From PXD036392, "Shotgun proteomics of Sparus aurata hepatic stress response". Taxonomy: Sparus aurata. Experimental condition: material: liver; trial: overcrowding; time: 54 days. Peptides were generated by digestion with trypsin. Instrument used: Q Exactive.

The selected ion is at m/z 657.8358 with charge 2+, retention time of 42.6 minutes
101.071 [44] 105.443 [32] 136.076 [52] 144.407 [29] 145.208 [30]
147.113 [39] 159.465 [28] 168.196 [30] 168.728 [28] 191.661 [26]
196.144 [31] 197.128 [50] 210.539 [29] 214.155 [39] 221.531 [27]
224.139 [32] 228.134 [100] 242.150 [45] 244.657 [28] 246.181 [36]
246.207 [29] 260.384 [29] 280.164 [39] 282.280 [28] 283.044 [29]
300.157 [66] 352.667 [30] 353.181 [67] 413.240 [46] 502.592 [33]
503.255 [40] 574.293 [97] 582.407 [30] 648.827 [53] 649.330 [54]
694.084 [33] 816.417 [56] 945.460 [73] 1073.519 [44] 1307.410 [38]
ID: QLQEEIAEAQR (0.99)
Modified residues: none
Precursor mass error: -0.4 ppm
Intensity explained: 39%
Cleavages seen: 5 of 10
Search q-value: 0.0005
Protein's organism: Sparus aurata
Precursor neutral mass: 1313.657 Da
Residues the ladder does not order: Q1-L2, E5-I6, E8-R11
Peak assignments:
101.07  a1
214.16  a2
224.14  b2-H2O
242.15  b2
353.18  b3-NH3
503.26  y4
574.29  y5
648.83  p-H2O++
649.33  p-H2O++ isotope
816.42  y7
945.46  y8
1073.52  y9